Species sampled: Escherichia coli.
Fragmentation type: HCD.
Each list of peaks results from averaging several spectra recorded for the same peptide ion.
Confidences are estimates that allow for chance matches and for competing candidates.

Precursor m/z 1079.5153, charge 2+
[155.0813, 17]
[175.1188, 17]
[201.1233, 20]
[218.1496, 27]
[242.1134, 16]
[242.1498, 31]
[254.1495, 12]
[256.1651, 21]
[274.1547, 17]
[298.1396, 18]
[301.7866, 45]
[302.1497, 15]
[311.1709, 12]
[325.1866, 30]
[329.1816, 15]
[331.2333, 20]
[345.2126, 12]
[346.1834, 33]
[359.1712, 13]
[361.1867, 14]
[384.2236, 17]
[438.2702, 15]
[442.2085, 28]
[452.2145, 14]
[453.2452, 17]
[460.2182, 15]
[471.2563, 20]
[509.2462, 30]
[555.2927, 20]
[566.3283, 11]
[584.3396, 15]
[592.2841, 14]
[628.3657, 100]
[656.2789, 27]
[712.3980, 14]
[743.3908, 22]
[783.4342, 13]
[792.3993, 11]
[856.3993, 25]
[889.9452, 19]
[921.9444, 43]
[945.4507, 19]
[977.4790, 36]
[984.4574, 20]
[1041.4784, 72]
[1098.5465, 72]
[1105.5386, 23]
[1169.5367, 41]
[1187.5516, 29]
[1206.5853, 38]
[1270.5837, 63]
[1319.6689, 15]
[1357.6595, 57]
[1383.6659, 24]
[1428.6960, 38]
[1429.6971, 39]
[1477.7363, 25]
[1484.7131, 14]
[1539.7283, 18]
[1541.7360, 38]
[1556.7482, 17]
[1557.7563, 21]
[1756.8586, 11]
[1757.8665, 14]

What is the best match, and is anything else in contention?
1. EVSPGFGTLTQGGASIM[+15.9949]YGNR (99%)

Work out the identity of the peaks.
y1 +R at 175.1188 | y3 +GN at 346.1834 | y4 +Y at 509.2462 | y5 +M[+15.9949] at 656.2789 | y7 +SI at 856.3993 | y9 +GA at 984.4574 | y10 +G at 1041.4784 | y11 +Q at 1169.5367 | y12 +T at 1270.5837 | y13 +L at 1383.6659 | y14 +T at 1484.7131 | y15 +G at 1541.7360 | y18^2 +PGF at 921.9444 | y5-CH4SO at 592.2841 | y7-CH4SO at 792.3993 | y10-CH4SO at 977.4790 | y11-CH4SO at 1105.5386 | y12-CH4SO at 1206.5853 | y13-CH4SO at 1319.6689 | y15-CH4SO at 1477.7363 | y18-CH4SO^2 at 889.9452 | b3-H2O at 298.1396 | b5-H2O at 452.2145 | a2 at 201.1233 | int SPG at 242.1134 | int PGF at 302.1497 | int GASI at 329.1816 | int PGFG at 359.1712 | int PGFGT at 460.2182

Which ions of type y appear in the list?
y1, y3, y4, y5, y7, y9, y10, y11, y12, y13, y14, y15 and y18.

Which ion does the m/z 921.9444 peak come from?
Ion: y18^2. m/z: 921.9444. Corresponds to the last 18 residues (PGFGTLTQGGASIMYGNR), charge 2+.